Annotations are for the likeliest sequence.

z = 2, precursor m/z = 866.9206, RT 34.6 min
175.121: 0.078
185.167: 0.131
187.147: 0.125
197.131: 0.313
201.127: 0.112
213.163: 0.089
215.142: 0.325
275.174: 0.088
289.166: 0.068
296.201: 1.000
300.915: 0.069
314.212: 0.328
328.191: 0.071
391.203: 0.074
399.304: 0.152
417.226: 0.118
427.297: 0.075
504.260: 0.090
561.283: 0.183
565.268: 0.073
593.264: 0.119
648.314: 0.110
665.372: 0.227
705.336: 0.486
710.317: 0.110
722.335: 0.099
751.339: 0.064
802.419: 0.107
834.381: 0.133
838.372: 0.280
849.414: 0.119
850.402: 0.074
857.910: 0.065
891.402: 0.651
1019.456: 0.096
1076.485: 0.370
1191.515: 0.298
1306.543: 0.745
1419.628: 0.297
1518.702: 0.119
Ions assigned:
175.121: y1
289.166: y2
417.226: y4
504.260: y5
561.283: y6
648.314: y7
705.336: y8
834.381: y9
891.402: y10
1019.456: y11
1076.485: y12
1191.515: y13
1306.543: y14
1419.628: y15
710.317: y15^2
1518.702: y16
215.142: b2
314.212: b3
427.297: b4
751.339: y16-NH3^2
197.131: b2-H2O
296.201: b3-H2O
187.147: a2
399.304: a4
857.910: precursor-H2O^2
185.167: internal VI-CO
201.127: internal TV
213.163: internal VI
328.191: internal VID
Best match: ITVIDN(deam)GQGEGSGSGANR, probability 99%
Mods: deamidation on N6 | Calculated mass: 1731.8024 Da | Explained intensity: 84% | Cleavages seen: 15 of 17 | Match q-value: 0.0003 | Taxon: Carnobacterium maltaromaticum | Residues whose order the peaks leave open: I1-T2, G15-A16

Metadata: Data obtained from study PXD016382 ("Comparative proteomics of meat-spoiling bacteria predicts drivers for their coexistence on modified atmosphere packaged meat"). Sample details: material: bacterial cells; medium: meat simulation medium; time: exponential growth phase. Digestion: trypsin. Precursors were fragmented using HCD; instrument: Q Exactive HF-X.